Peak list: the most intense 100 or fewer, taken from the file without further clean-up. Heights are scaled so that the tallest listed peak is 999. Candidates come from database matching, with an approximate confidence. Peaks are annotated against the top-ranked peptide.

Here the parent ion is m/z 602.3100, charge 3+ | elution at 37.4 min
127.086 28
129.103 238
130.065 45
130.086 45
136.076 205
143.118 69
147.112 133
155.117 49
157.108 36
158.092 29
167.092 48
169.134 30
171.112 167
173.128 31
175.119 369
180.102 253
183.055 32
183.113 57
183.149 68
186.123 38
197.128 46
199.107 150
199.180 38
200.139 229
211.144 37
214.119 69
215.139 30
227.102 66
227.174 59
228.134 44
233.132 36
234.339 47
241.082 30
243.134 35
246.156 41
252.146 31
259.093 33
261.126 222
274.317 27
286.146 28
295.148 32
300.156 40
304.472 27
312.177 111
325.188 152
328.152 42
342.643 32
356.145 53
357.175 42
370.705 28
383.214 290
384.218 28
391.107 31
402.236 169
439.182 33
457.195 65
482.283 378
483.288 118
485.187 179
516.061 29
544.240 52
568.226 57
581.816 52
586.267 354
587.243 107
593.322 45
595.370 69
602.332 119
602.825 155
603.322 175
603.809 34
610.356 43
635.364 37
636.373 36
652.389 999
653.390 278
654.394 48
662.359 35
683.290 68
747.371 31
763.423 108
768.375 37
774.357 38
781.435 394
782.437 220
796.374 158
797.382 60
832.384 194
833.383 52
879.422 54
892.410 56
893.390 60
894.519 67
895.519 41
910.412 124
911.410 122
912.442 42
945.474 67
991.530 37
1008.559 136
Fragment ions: 175.12 y1, 312.18 y2, 383.21 y3, 482.28 y4, 595.37 y5, 652.39 y6, 781.44 y7, 894.52 y8, 1008.56 y9, 199.11 b2, 328.15 b3, 457.20 b4, 683.29 b6, 796.37 b7, 910.41 b8, 157.11 y1-H2O, 158.09 y1-NH3, 295.15 y2-NH3, 233.13 y4-NH3²⁺, 635.36 y6-NH3, 763.42 y7-H2O, 991.53 y9-NH3, 439.18 b4-H2O, 568.23 b5-H2O, 892.41 b8-H2O, 893.39 b8-NH3, 171.11 a2, 300.16 a3, 768.38 a7, 183.15 internal-PL-CO, 200.14 internal-LN-CO, 211.14 internal-PL, 215.14 internal-LE-CO, 227.10 internal-PE, 228.13 internal-LN, 241.08 internal-EE-H2O, 243.13 internal-LE, 259.09 internal-EE, 325.19 internal-PLN, 356.15 internal-PEE, 357.18 internal-NLE, 485.19 internal-PEEE, 384.22 y3 isotope, 483.29 y4 isotope, 653.39 y6 isotope, 654.39 y6 2nd isotope, 782.44 y7 isotope, 797.38 b7 isotope, 895.52 y8 isotope, 911.41 b8 isotope
Candidates, best first:
  TPEEEPLNLEGLVAHR selected as M+1, very likely
Matched intensity: 61%; Protein: Tensin-1 (TNS1, Q9HBL0); Protein positions: 985-1000; Taxon: Homo sapiens; Observed mass: 1803.908 Da (M+1 peak); Order not fixed by the main ion series: T1-P2, E5-P6

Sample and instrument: Sample origin: Homo sapiens. Recorded for this sample: material: lung tissue; clinical group: adjacent non-tumor lung; method: label-free LC-MS/MS, Q Exactive, basic reversed-phase fractionation; fraction: bRPLC fraction 10. The proteins underwent trypsin digestion. The experiment used HCD for fragmentation.